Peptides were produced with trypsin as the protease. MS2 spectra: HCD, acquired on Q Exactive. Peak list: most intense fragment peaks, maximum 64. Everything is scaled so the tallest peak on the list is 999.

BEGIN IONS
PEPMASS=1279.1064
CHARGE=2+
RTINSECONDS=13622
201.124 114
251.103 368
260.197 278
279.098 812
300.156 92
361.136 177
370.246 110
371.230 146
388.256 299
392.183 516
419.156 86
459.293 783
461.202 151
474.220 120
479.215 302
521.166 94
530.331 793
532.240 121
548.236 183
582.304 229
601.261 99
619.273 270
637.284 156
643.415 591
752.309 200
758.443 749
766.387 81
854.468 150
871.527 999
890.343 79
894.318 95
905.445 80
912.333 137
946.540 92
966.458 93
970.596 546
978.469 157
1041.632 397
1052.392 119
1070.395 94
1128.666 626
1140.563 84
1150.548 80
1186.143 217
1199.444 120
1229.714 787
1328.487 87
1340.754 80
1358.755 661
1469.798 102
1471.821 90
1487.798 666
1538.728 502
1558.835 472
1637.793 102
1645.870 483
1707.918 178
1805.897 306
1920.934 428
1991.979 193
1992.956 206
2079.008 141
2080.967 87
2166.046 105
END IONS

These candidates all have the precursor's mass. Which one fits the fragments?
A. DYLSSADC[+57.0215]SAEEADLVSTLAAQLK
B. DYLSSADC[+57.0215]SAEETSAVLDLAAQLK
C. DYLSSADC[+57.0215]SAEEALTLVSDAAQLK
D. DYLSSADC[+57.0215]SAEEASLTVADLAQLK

Selected: B, DYLSSADC[+57.0215]SAEETSAVLDLAAQLK.

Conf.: confident, 99%
Interpreted peaks: {"y2": 260.197, "y3": 388.256, "y4": 459.293, "y5": 530.331, "y6": 643.415, "y7": 758.443, "y8": 871.527, "y9": 970.596, "y10": 1041.632, "y11": 1128.666, "y12": 1229.714, "y13": 1358.755, "y14": 1487.798, "y15": 1558.835, "y16": 1645.870, "y17": 1805.897, "y18": 1920.934, "y19": 1991.979, "y20": 2079.008, "y21": 2166.046, "b2": 279.098, "b3": 392.183, "b4": 479.215, "b6": 637.284, "b7": 752.309, "b11": 1199.444, "b12": 1328.487, "y3-H2O": 370.246, "y3-NH3": 371.230, "y13-H2O": 1340.754, "y14-H2O": 1469.798, "b4-H2O": 461.202, "b5-H2O": 548.236, "b6-H2O": 619.273, "b10-H2O": 1052.392, "a2": 251.103, "internal LS": 201.124, "internal DLA": 300.156, "internal SSAD": 361.136}